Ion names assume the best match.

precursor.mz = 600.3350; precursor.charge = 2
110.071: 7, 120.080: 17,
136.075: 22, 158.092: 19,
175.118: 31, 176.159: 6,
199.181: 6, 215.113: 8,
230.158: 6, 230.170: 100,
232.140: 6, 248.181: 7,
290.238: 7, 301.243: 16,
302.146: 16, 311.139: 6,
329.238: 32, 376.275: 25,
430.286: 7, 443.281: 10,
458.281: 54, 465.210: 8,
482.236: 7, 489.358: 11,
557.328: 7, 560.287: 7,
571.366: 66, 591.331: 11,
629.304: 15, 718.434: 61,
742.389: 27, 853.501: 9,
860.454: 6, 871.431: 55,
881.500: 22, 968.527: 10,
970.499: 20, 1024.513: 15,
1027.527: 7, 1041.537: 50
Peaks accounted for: 175.118 y1 +R, 232.140 y2 +G, 482.236 y4 +YS, 629.304 y5 +F, 742.389 y6 +I, 871.431 y7 +E, 329.238 b1 +[TMT6plex]-V, 458.281 b2 +E, 571.366 b3 +I, 718.434 b4 +F, 881.500 b5 +Y, 968.527 b6 +S, 158.092 y1-17, 215.113 y2-17, 302.146 y3-17, 465.210 y4-17, 301.243 a1, 430.286 a2, 853.501 a5, 591.331 parent-18(2+), 311.139 int(FY), 120.080 immonium F, 136.075 immonium Y, 230.170 cleaved tag
What it could be:
  [TMT6plex]-VEIFYSGR (0.99)
Modifications: a TMT 6/10/11-plex tag on the N-terminus
Formula: C53[13C]4H87N12[15N]O15
Theoretical neutral mass: 1198.6549 Da
Intensity explained: 76%
Bonds covered: 7 of 7
Protein match: Galectin-3-binding protein (CANT1, A0A8C0RWJ2)
Taxon: Canis lupus
Precursor neutral mass: 1198.655 Da
Order not shown by the fragments: none

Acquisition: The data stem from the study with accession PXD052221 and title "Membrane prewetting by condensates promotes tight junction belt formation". Sample: Canis lupus familiaris. Sample details: strain: MDCK-II. Proteins were digested with trypsin. Note that the instrument was Orbitrap Fusion Lumos.